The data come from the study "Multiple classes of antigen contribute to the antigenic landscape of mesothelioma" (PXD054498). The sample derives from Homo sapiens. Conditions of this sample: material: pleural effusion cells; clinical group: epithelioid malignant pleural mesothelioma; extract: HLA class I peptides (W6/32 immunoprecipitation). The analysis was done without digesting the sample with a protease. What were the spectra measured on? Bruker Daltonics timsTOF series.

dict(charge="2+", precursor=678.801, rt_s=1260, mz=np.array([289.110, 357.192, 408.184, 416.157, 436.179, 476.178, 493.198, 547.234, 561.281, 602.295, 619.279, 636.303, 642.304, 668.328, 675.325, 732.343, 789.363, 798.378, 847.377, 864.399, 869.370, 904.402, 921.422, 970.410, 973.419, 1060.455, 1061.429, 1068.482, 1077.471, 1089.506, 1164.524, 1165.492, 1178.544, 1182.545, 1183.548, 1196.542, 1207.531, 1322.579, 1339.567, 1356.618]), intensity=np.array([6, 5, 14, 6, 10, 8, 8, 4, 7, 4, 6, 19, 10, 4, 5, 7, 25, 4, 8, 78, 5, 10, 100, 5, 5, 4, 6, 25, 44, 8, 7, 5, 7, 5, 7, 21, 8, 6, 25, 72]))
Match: SSNFGPMKGGNFGG
Estimated confidence: 0.90
Modified residues: none
Formula: C58H85N17O19S
Share of listed intensity explained: 60%
Bond coverage: 6 of 13
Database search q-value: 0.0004
Neutral mass: 1355.587 Da
Residues whose order the peaks leave open: P6-M7, K8-N11, F12-G14
Peak identities: 921.422 [y10], 864.399 [y9], 1077.471 [b11], 1068.482 [y11], 636.303 [y7], 408.184 [a4], 904.402 [y10-NH3], 436.179 [b4], 476.178 [b5-NH3], 493.198 [b5], 847.377 [y9-NH3], 1207.531 [b12-NH3], 1183.548 [y12+i], 289.110 [b3], 619.279 [y7-NH3], 1182.545 [y12], 1165.492 [y12-NH3], 357.192 [internal PMK], 1060.455 [b11-NH3]